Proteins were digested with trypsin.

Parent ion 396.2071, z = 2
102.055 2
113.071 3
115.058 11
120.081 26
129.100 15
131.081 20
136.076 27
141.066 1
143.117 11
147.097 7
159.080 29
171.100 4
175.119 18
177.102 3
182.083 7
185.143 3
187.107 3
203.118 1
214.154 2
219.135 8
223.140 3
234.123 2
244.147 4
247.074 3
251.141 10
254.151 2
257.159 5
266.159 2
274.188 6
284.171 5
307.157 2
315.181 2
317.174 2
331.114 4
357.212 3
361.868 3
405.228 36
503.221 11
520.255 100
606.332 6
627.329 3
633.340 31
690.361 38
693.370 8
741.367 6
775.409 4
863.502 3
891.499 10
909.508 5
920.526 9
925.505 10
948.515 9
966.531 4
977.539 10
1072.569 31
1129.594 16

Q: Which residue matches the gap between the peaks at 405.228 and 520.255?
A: Gap of 115.027 observed, consistent with residue mass 115.027 for asparagine (N) with deamidation.

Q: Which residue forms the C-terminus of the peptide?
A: R, arginine.

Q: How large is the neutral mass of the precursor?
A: Using (m/z − 1.00728) × 2, the mass is 790.400 Da.

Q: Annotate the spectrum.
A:
- y1, 175.119
- y2, 274.188
- y3, 405.228
- y4, 520.255
- y5, 633.340
- y5(2+), 317.174
- y6, 690.361
- y2-NH3, 257.159
- b2-H2O, 141.066
- b3-H2O, 254.151
- a2, 131.081
- internal N(+0.98)M, 247.074

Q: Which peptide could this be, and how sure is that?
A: TGLN(+0.98)MVR (99%)

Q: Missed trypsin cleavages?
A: There are none.

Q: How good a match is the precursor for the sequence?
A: -1.4 ppm, based on a calculated m/z of 396.2076.

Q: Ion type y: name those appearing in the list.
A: y1, y2, y3, y4, y5 and y6.

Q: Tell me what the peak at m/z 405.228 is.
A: m/z 405.228, ion y3, the last 3 residues (MVR), charge 1+.